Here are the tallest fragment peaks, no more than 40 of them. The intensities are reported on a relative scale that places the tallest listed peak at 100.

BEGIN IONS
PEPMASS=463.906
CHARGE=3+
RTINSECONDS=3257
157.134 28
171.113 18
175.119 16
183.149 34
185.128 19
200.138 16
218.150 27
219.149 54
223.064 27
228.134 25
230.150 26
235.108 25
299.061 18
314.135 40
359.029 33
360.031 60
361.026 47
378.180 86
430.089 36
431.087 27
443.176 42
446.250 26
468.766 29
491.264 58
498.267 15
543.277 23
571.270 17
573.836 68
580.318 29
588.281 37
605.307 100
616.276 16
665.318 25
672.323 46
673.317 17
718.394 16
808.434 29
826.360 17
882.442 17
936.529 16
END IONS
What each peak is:
ion	m/z
y2	218.15
y3	378.18
y4	491.26
y5	605.31
y6	718.39
b2	230.15
b5	543.28
b6	672.32
y2-H2O	200.14
y5-NH3	588.28
int PTD	314.14
int PTDE	443.18
Peptide candidates: {"TKPTDELNIC[Carbamidomethyl]AK": "firm"}
Modified residues: carbamidomethylation on C10 | Calculated monoisotopic mass: 1388.6970 Da | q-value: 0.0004 | From protein: NADH dehydrogenase I chain G (nuoG, O66748) | Protein positions: 259-270 | Organism: Aquifex aeolicus | Observed mass: 1388.696 Da | Residues whose order the peaks leave open: T1-K2, P3-D5, A11-K12

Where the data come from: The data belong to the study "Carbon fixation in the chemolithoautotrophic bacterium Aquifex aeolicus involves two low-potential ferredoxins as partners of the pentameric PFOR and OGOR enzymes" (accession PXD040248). Source species: Aquifex aeolicus. Sample conditions: strain: VF5; material: cells; medium: SME mineral medium with H2/CO2 and thiosulfate; time: late exponential phase; extract: soluble fraction. The peptides result from digestion with trypsin. Which instrument and fragmentation? Q Exactive and HCD.